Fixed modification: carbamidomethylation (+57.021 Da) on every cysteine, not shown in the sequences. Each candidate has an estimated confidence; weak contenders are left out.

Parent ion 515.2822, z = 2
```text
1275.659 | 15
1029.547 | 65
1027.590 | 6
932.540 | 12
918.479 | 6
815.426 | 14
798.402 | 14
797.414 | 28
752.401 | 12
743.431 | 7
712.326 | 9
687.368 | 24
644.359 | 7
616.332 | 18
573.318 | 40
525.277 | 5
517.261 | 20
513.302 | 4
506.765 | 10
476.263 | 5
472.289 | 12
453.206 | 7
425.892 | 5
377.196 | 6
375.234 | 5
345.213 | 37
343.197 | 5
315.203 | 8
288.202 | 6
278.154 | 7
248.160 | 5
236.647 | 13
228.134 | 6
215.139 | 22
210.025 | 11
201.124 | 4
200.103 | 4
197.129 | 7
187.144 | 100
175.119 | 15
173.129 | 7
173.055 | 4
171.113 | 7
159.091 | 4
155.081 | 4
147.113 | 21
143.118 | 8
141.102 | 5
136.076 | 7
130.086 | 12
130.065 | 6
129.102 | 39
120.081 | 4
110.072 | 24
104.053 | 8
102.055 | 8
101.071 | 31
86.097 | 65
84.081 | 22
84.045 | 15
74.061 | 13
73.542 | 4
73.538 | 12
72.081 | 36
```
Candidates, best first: {"TIQAVGDPTK": 0.99}
Intensity explained: 62%
Order taken from the database: T1-I2, G6-D7
Peak assignments:
72.081  imm(V)
74.061  a1
84.045  imm(Q-NH3)
84.081  imm(K-NH3)
86.097  imm(L/I)
101.071  imm(Q)
129.102  y1-H2O
130.086  y1-NH3
143.118  int(AV-CO)
147.113  y1
171.113  int(AV)
173.055  int(GD)
187.144  a2
197.129  b2-H2O
200.103  int(QA)
215.139  b2
228.134  int(AVG)
248.160  y2
315.203  a3
343.197  b3
345.213  y3
506.765  precursor-NH3²⁺
513.302  b5
517.261  y5
616.332  y6
687.368  y7
797.414  y8-H2O
798.402  y8-NH3
815.426  y8

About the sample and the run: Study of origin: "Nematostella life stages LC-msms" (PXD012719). Species sampled: Nematostella vectensis. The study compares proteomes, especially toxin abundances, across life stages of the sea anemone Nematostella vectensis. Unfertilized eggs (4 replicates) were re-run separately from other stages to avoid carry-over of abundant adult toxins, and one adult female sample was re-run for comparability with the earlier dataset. Proteins were digested with trypsin. The experiment used Q Exactive as its mass spectrometer. Multiply charged fragments may be listed at their singly charged m/z, since the data were charge-deconvoluted.